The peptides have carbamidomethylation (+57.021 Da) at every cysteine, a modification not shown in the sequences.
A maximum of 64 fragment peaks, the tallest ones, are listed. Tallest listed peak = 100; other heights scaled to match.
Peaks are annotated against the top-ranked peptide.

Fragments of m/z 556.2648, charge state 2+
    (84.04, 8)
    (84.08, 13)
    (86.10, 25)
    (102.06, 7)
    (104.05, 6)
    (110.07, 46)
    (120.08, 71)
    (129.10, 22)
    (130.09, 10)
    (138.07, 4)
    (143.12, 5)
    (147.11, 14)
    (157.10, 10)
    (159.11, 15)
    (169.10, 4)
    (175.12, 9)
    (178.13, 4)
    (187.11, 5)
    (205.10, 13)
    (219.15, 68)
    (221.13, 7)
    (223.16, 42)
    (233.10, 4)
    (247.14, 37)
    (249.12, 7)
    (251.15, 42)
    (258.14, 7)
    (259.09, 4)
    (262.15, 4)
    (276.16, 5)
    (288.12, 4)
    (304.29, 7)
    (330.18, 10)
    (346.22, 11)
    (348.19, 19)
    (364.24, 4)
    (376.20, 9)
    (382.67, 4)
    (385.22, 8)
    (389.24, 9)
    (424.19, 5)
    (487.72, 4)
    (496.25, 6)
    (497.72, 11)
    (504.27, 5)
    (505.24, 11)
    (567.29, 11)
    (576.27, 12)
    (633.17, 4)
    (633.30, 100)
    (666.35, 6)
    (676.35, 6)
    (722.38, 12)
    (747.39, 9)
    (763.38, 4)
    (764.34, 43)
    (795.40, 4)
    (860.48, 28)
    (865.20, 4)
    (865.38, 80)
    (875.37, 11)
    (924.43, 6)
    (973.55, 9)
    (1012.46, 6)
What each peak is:
- y1 +R, 175.12
- y2 +S, 262.15
- y3 +N, 376.20
- y4 +E, 505.24
- y5 +A, 576.27
- y6 +G, 633.30
- y7 +M, 764.34
- y7^2+, 382.67
- y8 +T, 865.38
- y9 +F, 1012.46
- b2 +VF, 247.14
- b3 +T, 348.19
- y8-H2O^2+, 424.19
- y9-H2O^2+, 497.72
- b3-H2O, 330.18
- a2, 219.15
- int. TM-CO, 205.10
- int. FT-CO, 221.13
- int. TM, 233.10
- int. FT, 249.12
- imm(E-H2O), 84.04
- imm(E), 102.06
- imm(M), 104.05
- imm(F), 120.08
Best match: VFTMGAENSR (very strong)
PTMs: none
Mass error: +2.0 ppm
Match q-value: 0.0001
Probably mixed in: HLLATADLEK [z=2] - y1 147.11, b2 251.15, y2 276.16, b3 364.24, y3 389.24, y4 504.27, y6 676.35, b7 722.38, y7 747.39, y8 860.48, y9 973.55

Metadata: The sample was sourced from Toxoplasma gondii GT1. The sample: material: tachyzoites. Enzymatic digestion was performed using trypsin. Data were collected on Q Exactive.